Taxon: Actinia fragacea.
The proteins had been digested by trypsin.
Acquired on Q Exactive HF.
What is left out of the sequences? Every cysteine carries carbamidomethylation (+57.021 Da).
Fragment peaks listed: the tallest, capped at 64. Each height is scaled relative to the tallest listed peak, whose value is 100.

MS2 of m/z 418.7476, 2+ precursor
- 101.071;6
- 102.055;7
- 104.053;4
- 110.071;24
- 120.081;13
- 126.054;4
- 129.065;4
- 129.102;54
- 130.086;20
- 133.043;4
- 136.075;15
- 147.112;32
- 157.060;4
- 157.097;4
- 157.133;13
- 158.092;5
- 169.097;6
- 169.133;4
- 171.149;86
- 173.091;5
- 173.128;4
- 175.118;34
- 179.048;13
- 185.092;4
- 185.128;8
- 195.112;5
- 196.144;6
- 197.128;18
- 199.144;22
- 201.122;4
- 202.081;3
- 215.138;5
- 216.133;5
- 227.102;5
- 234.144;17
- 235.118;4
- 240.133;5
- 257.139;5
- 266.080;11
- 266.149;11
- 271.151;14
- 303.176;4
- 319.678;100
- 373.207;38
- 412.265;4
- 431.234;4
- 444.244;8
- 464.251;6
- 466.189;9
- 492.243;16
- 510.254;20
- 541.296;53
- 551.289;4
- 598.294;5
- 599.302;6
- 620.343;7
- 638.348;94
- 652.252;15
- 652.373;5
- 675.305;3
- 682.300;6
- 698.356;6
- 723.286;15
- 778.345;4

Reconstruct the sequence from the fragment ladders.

With a charge of 2+, the precursor at m/z 418.7476 amounts to 835.481 Da as a neutral molecule.

y ions, from the C-terminus, starting at water plus a proton (19.018):
y1 147.112: +128.094 = K
y3 373.207: +226.095 = tentatively E + P, order unknown
y4 444.244: +71.037 = A
y5 541.296: +97.052 = P
y6 638.348: +97.052 = P
Intact peptide (MH+) less the final y ion: 198.14 = a gap consistent with V + V

Combined: [198.14]PPA[226.095]K. These steps give only the mass of each gap.

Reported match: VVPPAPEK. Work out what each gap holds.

- VV: calculated 198.137, observed 198.14
- PE: calculated 226.095, observed 226.095
Total: 835.480 Da calculated, 835.481 Da from the precursor.

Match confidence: 99%
Marked peaks: 102.055 [E immonium], 129.102 [y1-18], 130.086 [y1-17], 147.112 [y1], 169.097 [int. PA], 169.133 [int. VP-28], 171.149 [a2], 195.112 [int. PP], 197.128 [int. VP], 199.144 [b2], 227.102 [int. PE], 266.149 [int. PPA], 271.151 [y5^2], 319.678 [y6^2], 373.207 [y3], 444.244 [y4], 492.243 [int. PPAPE], 541.296 [y5], 620.343 [y6-18], 638.348 [y6]